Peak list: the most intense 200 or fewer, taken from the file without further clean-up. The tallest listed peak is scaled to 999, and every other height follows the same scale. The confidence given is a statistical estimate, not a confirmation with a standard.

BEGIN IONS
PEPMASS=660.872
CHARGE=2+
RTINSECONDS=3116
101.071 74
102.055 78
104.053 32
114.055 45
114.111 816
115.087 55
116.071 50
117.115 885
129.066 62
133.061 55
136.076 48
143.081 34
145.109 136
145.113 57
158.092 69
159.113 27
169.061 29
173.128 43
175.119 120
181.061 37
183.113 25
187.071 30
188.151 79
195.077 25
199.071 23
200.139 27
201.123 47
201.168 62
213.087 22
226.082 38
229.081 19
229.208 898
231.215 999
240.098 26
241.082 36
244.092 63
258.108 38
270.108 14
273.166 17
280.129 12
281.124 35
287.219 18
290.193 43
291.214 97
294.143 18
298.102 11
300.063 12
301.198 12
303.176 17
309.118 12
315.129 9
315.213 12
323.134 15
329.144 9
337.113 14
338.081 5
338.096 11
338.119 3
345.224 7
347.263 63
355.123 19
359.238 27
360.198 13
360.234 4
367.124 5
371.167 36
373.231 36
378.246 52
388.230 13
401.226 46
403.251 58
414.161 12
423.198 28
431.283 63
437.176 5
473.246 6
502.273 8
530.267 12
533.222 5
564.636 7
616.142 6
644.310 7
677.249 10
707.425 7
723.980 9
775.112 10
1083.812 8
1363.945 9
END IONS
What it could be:
  [iTRAQ4plex]-AGQENISVSK[iTRAQ4plex]	strong, 90%
PTMs: an iTRAQ 4-plex tag on the N-terminus and an iTRAQ 4-plex tag on K10
Molecular formula: C50[13C]6H97N15[15N]2O19
Share of listed intensity explained: 38%
Bonds covered: 6 of 9
Taxon: Mus musculus
Order not shown by the fragments: A1-G2, I6-V8
Fragment assignments:
* 291.214 = y1 +K[iTRAQ4plex]
* 378.246 = y2 +S
* 273.166 = b2 +[iTRAQ4plex]-AG
* 401.226 = b3 +Q
* 530.267 = b4 +E
* 644.310 = b5 +N
* 360.234 = y2-H2O
* 188.151 = a1
* 373.231 = a3
* 502.273 = a4
* 101.071 = Imm-Q
* 102.055 = Imm-E
* 145.109 = intact tag
* 114.111 = reporter ion
* 117.115 = reporter ion

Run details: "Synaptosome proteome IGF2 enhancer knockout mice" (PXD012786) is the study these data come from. The sample under study is from Mus musculus. Striatal synaptosomes isolated by sucrose gradient, run briefly into SDS-PAGE, in-gel trypsin digestion, iTRAQ 4-plex labelling, high-pH reverse-phase fractionation (8 fractions), nano-LC-MS/MS on Q Exactive HF-X, data-dependent acquisition. Experimental condition: strain: 129S1 background; material: striatal synaptosomes; itraq channels: wild type and Igf2 enhancer knockout striatum pools. The protease used was trypsin.